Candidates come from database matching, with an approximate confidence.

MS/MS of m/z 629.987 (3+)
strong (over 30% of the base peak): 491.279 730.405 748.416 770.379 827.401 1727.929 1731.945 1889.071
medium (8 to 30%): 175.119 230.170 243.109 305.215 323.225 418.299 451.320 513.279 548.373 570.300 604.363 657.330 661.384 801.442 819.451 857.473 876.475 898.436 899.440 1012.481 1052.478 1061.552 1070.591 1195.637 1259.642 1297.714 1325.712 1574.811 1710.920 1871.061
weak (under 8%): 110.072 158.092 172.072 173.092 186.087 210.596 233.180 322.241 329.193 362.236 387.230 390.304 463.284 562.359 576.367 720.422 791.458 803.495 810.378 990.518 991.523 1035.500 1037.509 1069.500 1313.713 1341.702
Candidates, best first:
1. [TMTpro]-GEIGSAGNAGP[Oxidation]SGPSGPR | high
Modifications: a TMTpro tag on the N-terminus and oxidation on P11 | Chemical formula: C71[13C]7H127N23[15N]2O29 | Share of listed intensity explained: 58% | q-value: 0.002 | Precursor neutral mass: 1886.939 Da
Ions assigned:
175.119: y1
329.193: y3
513.279: y5
570.300: y6
657.330: y7
770.379: y8
827.401: y9
898.436: y10
1012.481: y11
1069.500: y12
362.236: b1
491.279: b2
604.363: b3
661.384: b4
748.416: b5
819.451: b6
876.475: b7
990.518: b8
1061.552: b9
158.092: y1-NH3
810.378: y9-NH3
1052.478: y12-NH3
730.405: b5-H2O
801.442: b6-H2O
463.284: a2
576.367: a3
720.422: a5
791.458: a6
172.072: int GN
186.087: int NA
243.109: int AGN
305.215: tag ion
991.523: b8 iso1

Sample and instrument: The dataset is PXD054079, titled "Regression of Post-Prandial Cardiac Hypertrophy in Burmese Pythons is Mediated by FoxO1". Taxonomy: Python bivittatus. Conditions of this sample: material: heart ventricle tissue; mixed: pooled feeding timepoints (TMT multiplex). Protease for the digest: trypsin. What were the spectra measured on? Q Exactive HF-X. Fragments with a clear isotope pattern were recalculated as singly charged ions.